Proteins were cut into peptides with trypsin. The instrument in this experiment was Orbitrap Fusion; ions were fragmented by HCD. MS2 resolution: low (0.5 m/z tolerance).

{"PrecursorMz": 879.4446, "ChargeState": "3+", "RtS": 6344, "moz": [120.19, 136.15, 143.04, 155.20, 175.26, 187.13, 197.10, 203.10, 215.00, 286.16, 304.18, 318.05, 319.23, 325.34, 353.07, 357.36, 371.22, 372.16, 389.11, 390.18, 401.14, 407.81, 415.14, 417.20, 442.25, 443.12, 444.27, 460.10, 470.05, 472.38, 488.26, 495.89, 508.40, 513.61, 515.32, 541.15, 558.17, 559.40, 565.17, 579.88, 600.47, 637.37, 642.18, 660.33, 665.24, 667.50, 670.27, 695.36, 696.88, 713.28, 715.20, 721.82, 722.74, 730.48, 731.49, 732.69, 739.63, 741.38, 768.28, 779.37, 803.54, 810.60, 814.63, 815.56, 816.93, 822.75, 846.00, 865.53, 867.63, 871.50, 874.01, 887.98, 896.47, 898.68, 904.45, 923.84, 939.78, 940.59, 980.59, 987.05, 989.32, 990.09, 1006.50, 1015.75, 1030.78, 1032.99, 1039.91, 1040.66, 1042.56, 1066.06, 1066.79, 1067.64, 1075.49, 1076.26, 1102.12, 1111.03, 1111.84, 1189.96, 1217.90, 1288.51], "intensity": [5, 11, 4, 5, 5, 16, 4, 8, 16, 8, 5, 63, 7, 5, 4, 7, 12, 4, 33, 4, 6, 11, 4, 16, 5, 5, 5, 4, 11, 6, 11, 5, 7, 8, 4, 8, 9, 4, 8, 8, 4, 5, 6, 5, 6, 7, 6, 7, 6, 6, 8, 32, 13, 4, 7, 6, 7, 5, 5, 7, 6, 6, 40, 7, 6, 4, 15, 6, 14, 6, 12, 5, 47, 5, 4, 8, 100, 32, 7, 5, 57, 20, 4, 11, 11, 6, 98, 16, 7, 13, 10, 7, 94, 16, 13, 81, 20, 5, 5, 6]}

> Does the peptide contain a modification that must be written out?
Modifications to report: none.

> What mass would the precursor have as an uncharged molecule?
By the relation M = (m/z − 1.00728) × 3, M is 2635.312 Da.

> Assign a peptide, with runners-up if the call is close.
SDDVAATVSYADLAEIAVDIATNRR (firm, 99%)

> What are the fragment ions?
136.15	imm Y
203.10	b2
318.05	b3
389.11	a4
417.20	b4
470.05	b5-H2O
488.26	b5
541.15	b6-H2O
660.33	b7
721.82	y13(2+)
730.48	y6
814.63	y15(2+)
896.47	b18(2+) or y16(2+)
939.78	y17(2+)
989.32	y18(2+)
1015.75	y9
1030.78	y19-H2O(2+)
1039.91	y19(2+)
1066.06	y20-H2O(2+)
1075.49	y20(2+)
1111.03	y21(2+)

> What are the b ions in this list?
b2, b3, b4, b5 and b7.